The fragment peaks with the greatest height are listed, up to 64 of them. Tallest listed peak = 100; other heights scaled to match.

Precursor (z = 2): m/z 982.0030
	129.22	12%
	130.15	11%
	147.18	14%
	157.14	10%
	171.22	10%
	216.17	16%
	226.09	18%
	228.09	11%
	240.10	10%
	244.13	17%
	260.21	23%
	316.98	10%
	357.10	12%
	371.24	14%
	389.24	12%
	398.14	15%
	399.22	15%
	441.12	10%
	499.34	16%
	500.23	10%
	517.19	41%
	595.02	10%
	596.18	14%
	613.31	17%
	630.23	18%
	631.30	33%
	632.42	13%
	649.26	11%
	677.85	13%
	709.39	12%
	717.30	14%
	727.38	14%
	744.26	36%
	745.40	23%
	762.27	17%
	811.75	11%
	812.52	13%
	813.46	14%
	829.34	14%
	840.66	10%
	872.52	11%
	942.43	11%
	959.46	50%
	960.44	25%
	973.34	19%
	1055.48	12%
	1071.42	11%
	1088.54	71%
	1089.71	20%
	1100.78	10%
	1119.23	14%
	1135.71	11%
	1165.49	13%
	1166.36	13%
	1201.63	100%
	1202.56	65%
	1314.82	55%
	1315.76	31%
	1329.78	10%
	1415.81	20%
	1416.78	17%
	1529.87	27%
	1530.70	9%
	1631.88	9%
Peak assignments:
| m/z | ion |
|---|---|
| 147.18 | y1 +K |
| 260.21 | y2 +L |
| 389.24 | y3 +E |
| 517.19 | y4 +Q |
| 630.23 | y5 +I |
| 744.26 | y6 +N |
| 872.52 | y7 +Q |
| 959.46 | y8 +S |
| 1088.54 | y9 +E |
| 1201.63 | y10 +L |
| 1314.82 | y11 +I |
| 1415.81 | y12 +T |
| 1529.87 | y13 +N |
| 649.26 | b7 |
| 762.27 | b8 +I |
| 129.22 | y1-H2O |
| 371.24 | y3-H2O |
| 499.34 | y4-H2O |
| 613.31 | y5-NH3 |
| 727.38 | y6-NH3 |
| 942.43 | y8-NH3 |
| 228.09 | b3-H2O |
| 631.30 | b7-H2O |
| 632.42 | b7-H2O+i |
| 960.44 | y8+i |
| 1089.71 | y9+i |
| 1202.56 | y10+i |
| 1315.76 | y11+i |
| 1416.78 | y12+i |
| 1530.70 | y13+i |
Match: ASSSTNTILESQNIQELK
Reliability: 0.99
Elemental formula: C81H139N23O33 | Calculated monoisotopic mass: 1961.9906 Da | Cleavages seen: 13 of 17 | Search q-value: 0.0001 | Stretches of unproven order: A1-T5

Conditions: The sample under study is from Xenopus laevis. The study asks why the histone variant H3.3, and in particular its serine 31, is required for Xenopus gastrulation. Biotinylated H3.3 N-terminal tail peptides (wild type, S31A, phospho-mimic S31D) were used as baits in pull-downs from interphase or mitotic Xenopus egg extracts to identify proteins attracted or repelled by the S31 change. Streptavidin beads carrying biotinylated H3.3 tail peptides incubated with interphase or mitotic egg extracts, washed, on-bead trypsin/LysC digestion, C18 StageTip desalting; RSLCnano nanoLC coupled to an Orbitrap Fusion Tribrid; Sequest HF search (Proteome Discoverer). Experimental condition: material: egg extract; extract: biotinylated H3.3 N-terminal tail peptide pull-down, streptavidin beads. Enzyme used for proteolysis: trypsin. Tandem mass spectra were obtained by HCD. Fragment tolerance: 0.5 m/z.